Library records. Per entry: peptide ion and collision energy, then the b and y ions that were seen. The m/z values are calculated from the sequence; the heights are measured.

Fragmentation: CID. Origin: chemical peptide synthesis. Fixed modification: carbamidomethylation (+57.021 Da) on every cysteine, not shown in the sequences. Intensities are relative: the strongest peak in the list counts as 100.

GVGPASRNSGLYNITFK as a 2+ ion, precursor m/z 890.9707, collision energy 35
294.181 18 y2
311.171 5 b4
370.196 1 b8^2
382.208 2 b5
395.229 43 y3
442.223 1 b10^2
469.241 4 b6
478.266 1 y8^2
498.765 4 b11^2
508.313 14 y4
521.782 3 y9^2
578.803 4 y10^2
580.296 7 b12^2
622.356 30 y5
625.342 12 b7
637.318 20 b13^2
656.854 4 y11^2
693.860 23 b14^2
700.370 4 y12^2
735.889 27 y13^2
739.385 31 b8
744.384 27 b15^2
784.415 30 y14^2
785.419 31 y6
812.926 77 y15^2
817.918 11 b16^2
826.417 48 b9
862.460 13 y16^2
883.438 12 b10
898.503 3 y7
955.525 10 y8
996.522 61 b11
1042.557 12 y9
1156.600 12 y10
1159.585 69 b12
1273.628 43 b13
1312.701 4 y11
1386.712 100 b14
1399.733 6 y12
1470.770 10 y13
1487.760 61 b15
1567.823 1 y14
1624.844 1 y15
1634.828 19 b16

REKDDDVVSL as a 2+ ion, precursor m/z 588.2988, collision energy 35
219.134 25 y2
286.151 7 b2
318.202 14 y3
322.654 2 b5^2
380.167 8 b6^2
414.246 9 b3
417.271 4 y4
429.701 44 b7^2
479.235 100 b8^2
510.248 2 y9^2
522.751 55 b9^2
529.273 21 b4
532.298 7 y5
644.300 21 b5
647.325 1 y6
759.327 20 b6
762.352 1 y7
858.395 53 b7
890.447 1 y8
957.464 53 b8
1019.489 1 y9
1044.496 4 b9

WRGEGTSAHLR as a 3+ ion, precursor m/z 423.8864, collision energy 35
172.097 1 b2^2
175.119 47 y1
213.135 94 y3^2
248.653 34 y4^2
265.130 3 b4^2
288.203 85 y2
292.169 75 y5^2
293.640 6 b5^2
342.693 35 y6^2
343.188 35 b2
344.164 12 b6^2
371.204 54 y7^2
387.680 10 b7^2
400.209 17 b3
425.262 3 y3
435.725 1 y8^2
464.236 17 y9^2
491.728 49 b9^2
496.299 100 y4
529.252 49 b4
542.286 10 y10^2
548.270 18 b10^2
583.331 94 y5
586.273 30 b5
684.379 6 y6
687.321 33 b6
741.400 3 y7
774.353 16 b7
845.390 30 b8
927.464 1 y9
982.449 1 b9

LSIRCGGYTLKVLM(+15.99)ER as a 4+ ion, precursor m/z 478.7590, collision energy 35
175.119 1 y1
201.123 4 b2
226.102 1 y3^2
235.658 1 b4^2
264.486 1 y6^3
282.644 1 y4^2
302.181 1 y7^3
304.162 1 y2
314.207 1 b3
315.673 1 b5^2
332.178 1 y5^2
335.864 1 y8^3
344.184 1 b6^2
372.695 1 b7^2
390.218 1 y9^3
396.226 2 y6^2
409.225 1 y10^3
417.229 1 b11^3
450.252 1 b12^3
451.197 1 y3
452.768 4 y7^2
454.226 2 b8^2
470.309 4 b4
481.576 1 y12^3
503.292 10 y8^2
504.750 1 b9^2
533.610 10 y13^3
536.958 1 b14^3
561.292 1 b10^2
564.281 1 y4
571.304 90 y14^3
579.972 1 b15^3
584.823 2 y9^2
600.315 100 y15^3
613.334 3 y10^2
625.340 1 b11^2
630.339 1 b5
641.845 2 y11^2
663.349 2 y5
674.874 1 b12^2
687.361 1 b6
721.860 1 y12^2
731.416 1 b13^2
744.382 1 b7
791.444 1 y6
799.911 1 y13^2
804.934 1 b14^2
856.453 1 y14^2
904.528 1 y7
907.445 1 b8
1005.576 1 y8
1008.493 1 b9
1121.577 1 b10

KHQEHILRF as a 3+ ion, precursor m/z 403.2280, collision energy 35
166.086 6 y1
218.139 1 y3^2
262.135 1 b4^2
266.161 3 b2
274.681 2 y4^2
322.187 9 y2
330.664 11 b5^2
343.211 6 y5^2
387.206 11 b6^2
394.220 20 b3
407.732 1 y6^2
435.271 15 y3
471.761 8 y7^2
523.262 3 b4
540.291 100 y8^2
548.355 12 y4
660.321 2 b5
685.414 2 y5
814.457 2 y6
942.516 1 y7

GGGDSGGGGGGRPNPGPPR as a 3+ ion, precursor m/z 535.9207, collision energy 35
172.072 4 b3
175.119 4 y1
185.116 4 y3^2
262.153 1 y5^2
272.172 10 y2
287.099 13 b4
319.174 1 y6^2
369.224 4 y3
374.131 18 b5
426.246 2 y4
431.152 13 b6
436.684 9 b12^2
445.751 19 y8^2
474.262 16 y9^2
485.210 6 b13^2
488.174 22 b7
502.773 23 y10^2
531.284 18 y11^2
542.232 2 b14^2
545.195 5 b8
559.794 40 y12^2
588.305 65 y13^2
602.216 7 b9
616.816 76 y14^2
619.269 2 b16^2
637.342 3 y6
660.332 100 y15^2
667.795 5 b17^2
716.259 12 b11
716.322 12 b18^2
717.845 44 y16^2
734.394 3 y7
774.867 2 y18^2
872.361 1 b12
890.495 4 y8
947.517 1 y9
969.413 1 b13
1061.560 1 y11

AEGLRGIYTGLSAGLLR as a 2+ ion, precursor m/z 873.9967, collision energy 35
258.108 1 b3
288.203 1 y2
371.193 2 b4
401.287 2 y3
444.269 1 y9^2
458.309 4 y4
481.259 1 b9^2
527.294 9 b5
529.346 4 y5
566.311 2 b11^2
582.343 2 y11^2
584.315 3 b6
616.378 7 y6
645.346 2 b13^2
673.857 3 b14^2
688.904 2 y13^2
697.399 6 b7
729.462 6 y7
730.399 10 b15^2
745.446 7 y14^2
773.957 100 y15^2
786.483 14 y8
838.478 8 y16^2
860.462 6 b8
887.531 11 y9
961.510 3 b9
1018.532 4 b10
1050.594 25 y10
1131.616 6 b11
1163.678 8 y11
1218.648 5 b12
1220.700 32 y12
1289.685 3 b13
1346.706 6 b14
1376.801 1 y13
1459.790 6 b15
1489.885 1 y14
1572.874 11 b16

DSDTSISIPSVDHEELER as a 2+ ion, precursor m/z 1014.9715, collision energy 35
304.162 1 y2
318.093 1 b3
417.246 1 y3
419.141 1 b4
506.173 1 b5
546.288 1 y4
557.262 1 y9^2
605.789 2 y10^2
619.257 1 b6
662.331 1 y11^2
675.331 1 y5
677.810 1 b13^2
705.847 3 y12^2
706.289 3 b7
742.331 1 b14^2
762.389 2 y13^2
805.905 1 y14^2
806.852 1 b15^2
812.390 6 y6
819.373 2 b8
856.429 5 y15^2
863.394 1 b16^2
913.942 1 y16^2
916.426 1 b9
927.417 6 y7
957.458 7 y17^2
1003.458 1 b10
1026.485 1 y8
1102.526 1 b11
1113.517 2 y9
1210.570 100 y10
1217.553 1 b12
1323.654 7 y11
1354.612 1 b13
1410.686 15 y12
1483.655 1 b14
1523.770 1 y13
1610.802 1 y14
1612.697 1 b15
1711.850 1 y15
1725.781 1 b16
1826.877 1 y16
1854.824 1 b17